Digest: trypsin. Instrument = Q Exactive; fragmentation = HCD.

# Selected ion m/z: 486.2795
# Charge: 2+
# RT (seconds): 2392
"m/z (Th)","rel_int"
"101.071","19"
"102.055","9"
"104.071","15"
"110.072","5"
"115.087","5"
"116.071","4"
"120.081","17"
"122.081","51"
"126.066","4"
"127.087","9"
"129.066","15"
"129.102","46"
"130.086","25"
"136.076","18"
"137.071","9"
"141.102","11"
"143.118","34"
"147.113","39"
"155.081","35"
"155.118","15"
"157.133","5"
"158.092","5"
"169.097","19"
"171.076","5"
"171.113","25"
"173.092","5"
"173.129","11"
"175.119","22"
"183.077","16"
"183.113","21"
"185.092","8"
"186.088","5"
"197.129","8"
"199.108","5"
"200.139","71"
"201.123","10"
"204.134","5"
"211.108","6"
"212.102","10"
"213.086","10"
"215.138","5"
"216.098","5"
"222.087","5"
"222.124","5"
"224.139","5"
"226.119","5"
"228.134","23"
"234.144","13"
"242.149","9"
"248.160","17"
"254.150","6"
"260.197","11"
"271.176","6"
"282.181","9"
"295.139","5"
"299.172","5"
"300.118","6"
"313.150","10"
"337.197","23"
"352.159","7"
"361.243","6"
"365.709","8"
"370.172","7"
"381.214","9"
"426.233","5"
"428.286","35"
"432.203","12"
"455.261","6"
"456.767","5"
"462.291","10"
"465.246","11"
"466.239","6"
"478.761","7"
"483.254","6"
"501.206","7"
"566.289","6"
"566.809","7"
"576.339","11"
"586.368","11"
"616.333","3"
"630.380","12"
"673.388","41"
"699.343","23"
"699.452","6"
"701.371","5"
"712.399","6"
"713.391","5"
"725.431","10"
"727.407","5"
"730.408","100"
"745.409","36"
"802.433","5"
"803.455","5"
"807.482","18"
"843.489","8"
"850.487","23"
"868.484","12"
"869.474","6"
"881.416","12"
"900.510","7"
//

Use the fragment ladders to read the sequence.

The neutral mass is 970.544 Da for the 2+ precursor at m/z 486.2795.

y ladder as read from the C-terminus, with water plus a proton (19.018) as the base:
y1 147.113: +128.095 = K
y2 248.160: +101.047 = T
y3 361.243: +113.083 = L/I
y4 462.291: +101.048 = T
y5 576.339: +114.048 = N
y6 673.388: +97.049 = P
y7 730.408: +57.020 = G
y8 843.489: +113.081 = L/I
y9 900.510: +57.021 = G
From the last y ion to the whole peptide (MH+): 71.04 = A

We read the b series from the N-terminus, starting from a proton (1.007):
b 129.066: +128.059 = tentatively Q, or A + G, order unknown
b 242.149: +113.083 = L/I
b 299.172: +57.023 = G

For the matched peptide, AGLGPNTLTK, the calculated mass is 970.545 Da. Telling L from I takes more than these masses.

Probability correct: 99%
Matched peaks:
mz,ion
101.071,a2
129.066,b2
129.102,y1-H2O
130.086,y1-NH3
147.113,y1
224.139,b3-H2O
228.134,internal-GLG
242.149,b3
248.160,y2
271.176,a4
295.139,internal-PNT-H2O
299.172,b4
313.150,internal-PNT
337.197,y6^2
361.243,y3
365.709,y7^2
370.172,internal-GPNT
426.233,internal-PNTL
462.291,y4
576.339,y5
673.388,y6
712.399,y7-H2O
730.408,y7
843.489,y8
900.510,y9